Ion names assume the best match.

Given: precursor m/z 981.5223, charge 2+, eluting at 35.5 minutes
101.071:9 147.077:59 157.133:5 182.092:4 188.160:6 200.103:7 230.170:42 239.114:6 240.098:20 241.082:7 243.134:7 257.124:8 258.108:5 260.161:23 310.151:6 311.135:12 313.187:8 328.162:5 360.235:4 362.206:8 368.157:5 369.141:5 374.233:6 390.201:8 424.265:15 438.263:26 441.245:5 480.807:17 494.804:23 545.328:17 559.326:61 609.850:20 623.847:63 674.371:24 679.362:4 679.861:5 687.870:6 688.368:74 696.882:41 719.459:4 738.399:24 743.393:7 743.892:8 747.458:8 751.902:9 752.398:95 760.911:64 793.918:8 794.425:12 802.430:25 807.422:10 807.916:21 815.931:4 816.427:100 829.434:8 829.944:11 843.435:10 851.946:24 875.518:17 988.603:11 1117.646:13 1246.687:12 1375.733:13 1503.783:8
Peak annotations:
m/z 147.077: y1 +Q
m/z 260.161: y2 +L
m/z 390.201: b1 +[TMT6plex]-C[Carbamidomethyl]
m/z 747.458: b2 +K[TMT6plex]
m/z 875.518: b3 +Q
m/z 988.603: b4 +L
m/z 1117.646: b5 +E
m/z 1246.687: b6 +E
m/z 623.847: b6^2
m/z 1375.733: b7 +E
m/z 688.368: b7^2
m/z 1503.783: b8 +Q
m/z 752.398: b8^2
m/z 816.427: b9^2 +Q
m/z 851.946: b10^2 +A
m/z 243.134: y2-NH3
m/z 313.187: y3-H2O
m/z 441.245: y4-H2O
m/z 679.362: b7-H2O^2
m/z 679.861: b7-NH3^2
m/z 743.393: b8-H2O^2
m/z 807.422: b9-H2O^2
m/z 807.916: b9-NH3^2
m/z 843.435: b10-NH3^2
m/z 362.206: a1
m/z 719.459: a2
m/z 200.103: QA internal
m/z 240.098: EQ-H2O internal
m/z 257.124: QQ internal
m/z 258.108: EQ internal
m/z 328.162: QQA internal
m/z 101.071: Imm-Q
m/z 230.170: cleaved tag
m/z 743.892: b8-H2O^2 isotope
Sequence: [TMT6plex]-C[Carbamidomethyl]K[TMT6plex]QLEEEQQALQ [99%]
Molecular formula: C77[13C]8H142N20[15N]2O28S; Calculated monoisotopic mass: 1961.0294 Da; Precursor error: +0.3 ppm; Intensity explained: 60%; Cleavages seen: 11 of 11; Source protein: Tropomyosin beta chain (Tpm2, P58774); Location: 36-47; Observed mass: 1961.030 Da

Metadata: The sample was taken from Mus musculus. The proteins had been digested by trypsin. MS2 spectra: HCD, acquired on Q Exactive.